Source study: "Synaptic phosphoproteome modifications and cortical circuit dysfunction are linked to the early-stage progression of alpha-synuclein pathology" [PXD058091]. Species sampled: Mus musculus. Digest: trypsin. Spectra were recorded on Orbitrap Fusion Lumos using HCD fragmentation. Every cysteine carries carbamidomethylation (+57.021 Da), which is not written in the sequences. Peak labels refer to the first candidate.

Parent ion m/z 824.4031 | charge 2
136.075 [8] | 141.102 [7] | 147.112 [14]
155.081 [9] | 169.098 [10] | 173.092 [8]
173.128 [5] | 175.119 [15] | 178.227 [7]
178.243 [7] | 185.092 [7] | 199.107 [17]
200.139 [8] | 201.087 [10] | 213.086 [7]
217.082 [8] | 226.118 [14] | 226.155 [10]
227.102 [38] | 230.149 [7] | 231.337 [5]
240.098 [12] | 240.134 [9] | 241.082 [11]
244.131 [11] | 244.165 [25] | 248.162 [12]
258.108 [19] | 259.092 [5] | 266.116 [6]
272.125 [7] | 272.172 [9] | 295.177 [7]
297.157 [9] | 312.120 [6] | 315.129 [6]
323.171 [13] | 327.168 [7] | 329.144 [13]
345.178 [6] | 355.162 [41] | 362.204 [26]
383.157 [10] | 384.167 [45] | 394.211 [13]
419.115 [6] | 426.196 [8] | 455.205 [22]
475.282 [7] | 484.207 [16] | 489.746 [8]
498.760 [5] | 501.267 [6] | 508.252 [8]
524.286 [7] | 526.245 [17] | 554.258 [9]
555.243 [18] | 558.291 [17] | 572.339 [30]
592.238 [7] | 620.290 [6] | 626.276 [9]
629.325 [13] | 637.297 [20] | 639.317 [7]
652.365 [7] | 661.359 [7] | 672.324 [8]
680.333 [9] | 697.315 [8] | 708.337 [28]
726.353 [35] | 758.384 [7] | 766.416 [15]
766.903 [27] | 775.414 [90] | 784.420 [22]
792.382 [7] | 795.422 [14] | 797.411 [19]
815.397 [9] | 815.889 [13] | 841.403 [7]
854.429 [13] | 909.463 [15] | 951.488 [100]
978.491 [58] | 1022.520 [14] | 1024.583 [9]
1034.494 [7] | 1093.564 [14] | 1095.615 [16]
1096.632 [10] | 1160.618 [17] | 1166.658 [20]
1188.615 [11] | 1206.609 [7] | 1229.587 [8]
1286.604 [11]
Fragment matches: 147.112 y1, 244.165 y2, 501.267 y5, 558.291 y6, 629.325 y7, 797.411 y9, 854.429 y10, 951.488 y11, 1022.520 y12, 1093.564 y13, 227.102 b2, 355.162 b3, 484.207 b4, 555.243 b5, 626.276 b6, 697.315 b7, 226.155 y2-18, 199.107 a2, 327.168 a3, 815.397 parent-18(2+), 815.889 parent-17(2+), 226.118 internal-APG, 240.098 internal-GEA-18, 240.134 internal-AAP, 258.108 internal-GEA, 272.125 internal-EAA, 297.157 internal-AAPG, 315.129 internal-AGGE, 323.171 internal-APGP, 329.144 internal-QEA, 394.211 internal-PGPAA
Peptide candidates:
1) PEQEAAAPGPAAGGEAPK | near certain
PTMs: none
Elemental formula: C70H110N20O26
Calculated mass: 1646.7900 Da
Cleavages seen: 13 of 17
Neutral mass: 1646.792 Da